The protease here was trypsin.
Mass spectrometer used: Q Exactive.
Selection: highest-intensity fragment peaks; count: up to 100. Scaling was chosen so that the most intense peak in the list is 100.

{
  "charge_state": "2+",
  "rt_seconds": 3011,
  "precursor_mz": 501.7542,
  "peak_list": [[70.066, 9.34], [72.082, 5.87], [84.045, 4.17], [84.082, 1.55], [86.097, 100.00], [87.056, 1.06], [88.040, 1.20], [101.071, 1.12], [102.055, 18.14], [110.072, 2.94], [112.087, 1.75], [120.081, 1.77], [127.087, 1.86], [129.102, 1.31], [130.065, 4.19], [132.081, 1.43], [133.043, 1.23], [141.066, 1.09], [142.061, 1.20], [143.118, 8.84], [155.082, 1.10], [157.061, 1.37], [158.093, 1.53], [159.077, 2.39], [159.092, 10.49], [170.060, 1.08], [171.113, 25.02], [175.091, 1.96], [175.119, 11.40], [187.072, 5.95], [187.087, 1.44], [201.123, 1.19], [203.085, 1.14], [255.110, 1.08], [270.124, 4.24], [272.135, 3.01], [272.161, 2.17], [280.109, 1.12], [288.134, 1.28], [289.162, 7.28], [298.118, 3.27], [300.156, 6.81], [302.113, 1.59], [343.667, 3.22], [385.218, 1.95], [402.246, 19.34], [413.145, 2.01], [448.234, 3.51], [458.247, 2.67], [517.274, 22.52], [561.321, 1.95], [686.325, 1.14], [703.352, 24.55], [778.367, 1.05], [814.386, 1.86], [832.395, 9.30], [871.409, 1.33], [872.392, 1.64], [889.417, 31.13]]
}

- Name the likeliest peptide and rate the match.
  LGEWDLNR (0.99)

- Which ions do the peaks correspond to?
  Imm-L/I = 86.097 | y7 = 889.417 | b2 = 171.113 | y5 = 703.352 | y4 = 517.274 | y3 = 402.246 | Imm-E = 102.055 | y1 = 175.119 | Imm-W = 159.092 | y6 = 832.395 | a2 = 143.118 | y2 = 289.162 | b3 = 300.156 | int. GE = 187.072 | Imm-E-H2O = 84.045 | y5-NH3++ = 343.667 | y2-NH3 = 272.135 | int. GE-CO = 159.077 | a3 = 272.161 | y3-NH3 = 385.218 | y6-H2O = 814.386 | Imm-R-NH3 = 112.087 | y7-NH3 = 872.392 | int. WD = 302.113 | y1-NH3 = 158.093 | y7-H2O = 871.409 | Imm-D = 88.040 | y5-NH3 = 686.325 | Imm-N = 87.056

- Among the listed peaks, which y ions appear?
  y1, y2, y3, y4, y5, y6 and y7.

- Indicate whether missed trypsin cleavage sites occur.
  None were missed.